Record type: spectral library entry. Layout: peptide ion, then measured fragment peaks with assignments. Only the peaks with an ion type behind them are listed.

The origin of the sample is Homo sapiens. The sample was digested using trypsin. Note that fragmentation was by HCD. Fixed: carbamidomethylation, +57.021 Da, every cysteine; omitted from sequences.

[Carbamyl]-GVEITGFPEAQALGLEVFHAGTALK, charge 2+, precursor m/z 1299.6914
101.071 = 8 (imm. Q)
110.072 = 7 (imm. H)
120.081 = 22 (imm. F)
129.102 = 15 (y(1)-H2O)
147.113 = 13 (y(1))
197.129 = 9 (int IT-H2O)
200.103 = 31 (b(2))
201.123 = 7 (int VE-CO)
215.140 = 10 (int IT)
227.102 = 14 (int PE)
229.118 = 9 (int VE)
242.149 = 10 (int ALG)
298.140 = 12 (int PEA)
329.146 = 100 (b(3))
414.237 = 11 (a(4))
442.230 = 62 (b(4))
489.304 = 9 (y(5))
497.234 = 10 (int PEAQA)
525.267 = 22 (b(5)-H2O)
543.280 = 20 (b(5))
560.344 = 11 (y(6))
582.288 = 86 (b(6)-H2O)
600.299 = 15 (b(6))
697.408 = 12 (y(7))
747.377 = 18 (b(7))
844.471 = 15 (y(8))
926.506 = 26 (y(18)(2+))
943.545 = 8 (y(9))
1000.032 = 7 (y(19)(2+))
1072.581 = 11 (y(10))
1242.688 = 26 (y(12))
1291.180 = 8 (parent-NH3(2+))
1355.778 = 10 (y(13))
1426.804 = 14 (y(14))
1852.003 = 24 (y(18))
Reliability: confident

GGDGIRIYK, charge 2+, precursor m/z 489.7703
115.050 = 39 (b(2))
129.102 = 51 (y(1)-H2O)
130.086 = 36 (y(1)-NH3)
136.075 = 42 (imm. Y)
145.061 = 5 (int GD-CO)
147.113 = 87 (y(1))
171.113 = 5 (int GI)
173.055 = 8 (int GD)
230.079 = 9 (b(3))
287.099 = 11 (b(4))
310.175 = 30 (y(2))
375.237 = 62 (y(6)(2+))
423.260 = 5 (y(3))
424.240 = 10 (y(7)-NH3(2+))
432.750 = 100 (y(7)(2+))
440.301 = 7 (int GIRI)
452.255 = 5 (y(8)-H2O(2+))
452.748 = 5 (y(8)-NH3(2+))
461.260 = 75 (y(8)(2+))
480.760 = 43 (parent-H2O(2+))
556.286 = 26 (b(6))
579.369 = 15 (y(4))
669.363 = 31 (b(7))
692.456 = 15 (y(5))
749.470 = 33 (y(6))
814.429 = 10 (b(8)-H2O)
832.428 = 47 (b(8))
864.492 = 53 (y(7))
Reliability: fairly confident

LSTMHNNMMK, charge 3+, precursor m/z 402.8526
84.081 = 19 (imm. K-NH3)
86.097 = 100 (imm. L/I)
87.056 = 2 (imm. N)
104.053 = 20 (imm. M)
110.072 = 13 (imm. H)
129.102 = 18 (y(1)-H2O)
130.086 = 12 (y(1)-NH3)
147.113 = 17 (y(1))
161.092 = 4 (int ST-CO)
173.128 = 7 (a(2))
189.087 = 4 (int ST)
201.123 = 4 (b(2))
205.100 = 2 (y(3)(2+))
278.154 = 6 (y(2))
360.132 = 2 (int NNM)
366.151 = 2 (int HNN)
387.673 = 7 (y(6)(2+))
453.194 = 3 (y(7)(2+))
497.192 = 3 (int MHNN)
523.236 = 3 (y(4))
547.235 = 4 (y(9)(2+))
637.278 = 7 (y(5))
774.338 = 9 (y(6))
905.387 = 3 (y(7))
Reliability: confident

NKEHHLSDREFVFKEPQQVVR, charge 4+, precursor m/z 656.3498
110.074 = 9 (imm. H)
120.082 = 7 (imm. F)
175.120 = 15 (y(1))
226.120 = 20 (b(2)-NH3)
243.147 = 11 (b(2))
267.110 = 7 (int EH)
274.189 = 8 (y(2))
354.179 = 13 (b(3)-H2O)
363.719 = 62 (y(6)(2+))
372.190 = 12 (b(3))
373.258 = 11 (y(3))
501.317 = 29 (y(4))
509.251 = 9 (b(4))
612.353 = 8 (y(5)-NH3)
627.833 = 9 (y(20)(4+))
628.088 = 9 (y(20)(4+) isotope)
628.335 = 10 (y(20)(4+) 2nd isotope)
629.378 = 18 (y(5))
632.988 = 12 (b(15)(3+))
633.322 = 16 (b(15)(3+) isotope)
651.850 = 7 (parent-H2O(4+))
652.094 = 34 (parent-NH3(4+))
652.344 = 54 (parent-NH3(4+) isotope)
652.593 = 43 (parent-NH3(4+) 2nd isotope)
697.340 = 7 (b(11)(2+))
705.380 = 14 (y(17)(3+))
705.715 = 22 (y(17)(3+) isotope)
726.430 = 100 (y(6))
746.872 = 14 (b(12)(2+))
747.374 = 16 (b(12)(2+) isotope)
751.068 = 22 (y(18)(3+))
751.401 = 34 (y(18)(3+) isotope)
794.083 = 13 (y(19)(3+))
794.416 = 26 (y(19)(3+) isotope)
820.408 = 18 (b(13)(2+))
855.473 = 19 (y(7))
884.455 = 12 (b(14)(2+))
939.971 = 9 (b(15)-H2O(2+))
940.473 = 15 (b(15)-H2O(2+) isotope)
948.977 = 13 (b(15)(2+))
949.478 = 18 (b(15)(2+) isotope)
989.037 = 8 (y(16)(2+))
989.539 = 13 (y(16)(2+) isotope)
Reliability: confident